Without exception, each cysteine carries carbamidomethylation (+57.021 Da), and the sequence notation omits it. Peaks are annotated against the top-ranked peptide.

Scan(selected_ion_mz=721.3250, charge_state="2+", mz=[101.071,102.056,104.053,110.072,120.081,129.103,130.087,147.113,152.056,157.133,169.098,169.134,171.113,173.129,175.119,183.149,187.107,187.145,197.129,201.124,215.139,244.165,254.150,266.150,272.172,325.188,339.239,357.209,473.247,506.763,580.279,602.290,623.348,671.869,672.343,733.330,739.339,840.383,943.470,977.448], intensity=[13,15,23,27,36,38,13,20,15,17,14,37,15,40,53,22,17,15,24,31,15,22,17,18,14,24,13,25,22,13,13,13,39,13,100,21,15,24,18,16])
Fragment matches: immonium E (102.056); immonium H (110.072); immonium F (120.081); a2 (157.133); y1 (175.119); b3-H3PO4 (254.150); y11-H3PO4^2 (580.279); prec-H3PO4^2 (672.343); y7 (739.339); y8 (840.383); y9 (977.448)
Possible identities:
#1 ALS(+79.97)IHTGEGSSFR (99%)
PTMs: phosphorylation on S3
Elemental formula: C58H93N18O23P
Error: -3.1 ppm
Share of listed intensity explained: 35%
Bond coverage: 4 of 12
From protein: Uncharacterized protein (NCU00459, U9W3D4)
Residues: 2585-2597
Protein's organism: Neurospora crassa
Order not shown by the fragments: A1-I4, G7-F12

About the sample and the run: The material is from Neurospora crassa. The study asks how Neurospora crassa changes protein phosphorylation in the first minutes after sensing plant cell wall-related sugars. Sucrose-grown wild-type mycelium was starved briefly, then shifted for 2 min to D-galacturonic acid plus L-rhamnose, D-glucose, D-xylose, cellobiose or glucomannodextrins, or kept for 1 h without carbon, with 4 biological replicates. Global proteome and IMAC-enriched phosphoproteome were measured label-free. Sample details: strain: FGSC 2489; genotype: wild type; medium: Vogel's salts, pre-grown on 2% sucrose; treatment: cellobiose; dose: 0.5%; time: 2 minute; extract: IMAC phosphopeptide enrichment. The protease used was trypsin. The data come from Q Exactive.